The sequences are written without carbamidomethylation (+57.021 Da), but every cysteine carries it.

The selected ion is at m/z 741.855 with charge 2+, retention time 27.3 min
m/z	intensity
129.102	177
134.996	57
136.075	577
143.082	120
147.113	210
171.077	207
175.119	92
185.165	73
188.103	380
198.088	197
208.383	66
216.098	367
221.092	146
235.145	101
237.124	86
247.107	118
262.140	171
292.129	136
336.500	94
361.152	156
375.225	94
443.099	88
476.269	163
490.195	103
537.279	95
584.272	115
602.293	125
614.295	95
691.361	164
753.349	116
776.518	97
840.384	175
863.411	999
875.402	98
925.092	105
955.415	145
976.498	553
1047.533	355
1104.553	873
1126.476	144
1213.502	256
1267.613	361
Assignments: 147.113 -> y1+; 262.140 -> y2+; 375.225 -> y3+; 476.269 -> y4+; 691.361 -> y6+; 863.411 -> y8+; 976.498 -> y9+; 1047.533 -> y10+; 1104.553 -> y11+; 1267.613 -> y12+; 216.098 -> b2+; 129.102 -> y1-H2O+; 198.088 -> b2-H2O+; 361.152 -> b3-H2O+; 490.195 -> b5-NH3+; 602.293 -> b6-H2O+; 188.103 -> a2+; 221.092 -> internal-YG; 292.129 -> internal-YGA; 136.075 -> immonium Y
Ranked matches: {"NTYGALGDNTTIDK": "99%"}
Modified residues: none
Elemental formula: C62H99N17O25
Calculated mass: 1481.6998 Da
Bond coverage: 10 of 13
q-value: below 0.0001
Protein: Regulator of chromosome condensation, RCC1 (Fjoh_1189, A5FKP6)
Position in protein: 247-260
Precursor neutral mass: 1481.695 Da
Order not fixed by the main ion series: N1-T2, G7-D8, N9-T10

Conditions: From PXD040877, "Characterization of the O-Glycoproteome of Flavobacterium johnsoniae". Sample: Flavobacterium johnsoniae UW101. Conditions of this sample: strain: UW101; extract: SDS-PAGE gel bands, trypsin digest. Digestion protease: trypsin. Source instrument: Orbitrap Fusion Lumos.